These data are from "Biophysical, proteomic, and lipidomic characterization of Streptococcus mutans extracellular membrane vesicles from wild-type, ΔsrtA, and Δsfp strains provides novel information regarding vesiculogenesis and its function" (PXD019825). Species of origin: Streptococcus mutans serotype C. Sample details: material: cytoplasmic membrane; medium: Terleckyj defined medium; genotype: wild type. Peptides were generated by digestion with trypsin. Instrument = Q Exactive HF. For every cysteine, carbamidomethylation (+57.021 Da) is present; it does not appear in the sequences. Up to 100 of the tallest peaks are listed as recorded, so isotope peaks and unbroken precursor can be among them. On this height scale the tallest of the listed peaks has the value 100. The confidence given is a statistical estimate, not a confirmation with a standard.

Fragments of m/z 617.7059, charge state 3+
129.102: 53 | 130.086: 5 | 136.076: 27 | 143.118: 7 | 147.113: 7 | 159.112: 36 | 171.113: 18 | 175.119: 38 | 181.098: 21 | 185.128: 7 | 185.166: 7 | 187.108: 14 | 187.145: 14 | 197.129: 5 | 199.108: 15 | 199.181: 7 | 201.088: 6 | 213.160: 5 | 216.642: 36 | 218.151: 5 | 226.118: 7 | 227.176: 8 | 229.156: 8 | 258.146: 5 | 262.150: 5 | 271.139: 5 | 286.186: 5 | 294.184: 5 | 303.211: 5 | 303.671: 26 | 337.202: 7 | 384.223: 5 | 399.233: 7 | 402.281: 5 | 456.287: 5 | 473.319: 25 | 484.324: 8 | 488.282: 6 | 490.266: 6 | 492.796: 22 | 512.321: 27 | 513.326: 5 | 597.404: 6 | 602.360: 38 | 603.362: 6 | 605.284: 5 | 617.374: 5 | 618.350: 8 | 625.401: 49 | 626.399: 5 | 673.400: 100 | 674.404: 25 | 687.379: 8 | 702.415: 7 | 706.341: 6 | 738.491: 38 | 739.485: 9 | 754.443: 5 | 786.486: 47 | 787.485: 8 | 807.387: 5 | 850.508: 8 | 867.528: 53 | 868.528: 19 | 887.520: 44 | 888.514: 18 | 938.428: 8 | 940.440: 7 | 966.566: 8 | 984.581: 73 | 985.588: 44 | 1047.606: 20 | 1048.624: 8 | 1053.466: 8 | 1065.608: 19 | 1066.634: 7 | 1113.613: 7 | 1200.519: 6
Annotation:
internal AV-CO 143.118
internal AV 171.113
y1+ 175.119
internal PT-H2O 181.098
internal IA 185.128
internal VI-CO 185.166
internal PT 199.108
internal IL-CO 199.181
internal AE 201.088
internal VI 213.160
internal IL 227.176
internal GNV 271.139
y2-NH3+ 286.186
y2+ 303.211
y6++ 337.202
internal GNVI 384.223
b4+ 399.233
y3+ 402.281
y4-NH3+ 456.287
y4+ 473.319
a5+ 484.324
y9++ 492.796
b5+ 512.321
b5+ isotope 513.326
a6+ 597.404
y5+ 602.360
y5+ isotope 603.362
b6+ 625.401
b6+ isotope 626.399
y6+ 673.400
y6+ isotope 674.404
b7+ 738.491
y7+ 786.486
y7+ isotope 787.485
b8-NH3+ 850.508
b8+ 867.528
b8+ isotope 868.528
y8+ 887.520
y9-H2O+ 966.566
y9+ 984.581
y9+ isotope 985.588
b10-H2O+ 1047.606
b10-NH3+ 1048.624
b10+ 1065.608
y10+ 1113.613
Proposed sequence: KGNVILLEPTIAEAVKR (confidence 99%)
Formula: C83H147N23O24
Calculated monoisotopic mass: 1850.0989 Da
Precursor mass error: -1.7 ppm
Explained intensity: 70%
Cleavages seen: 13 of 16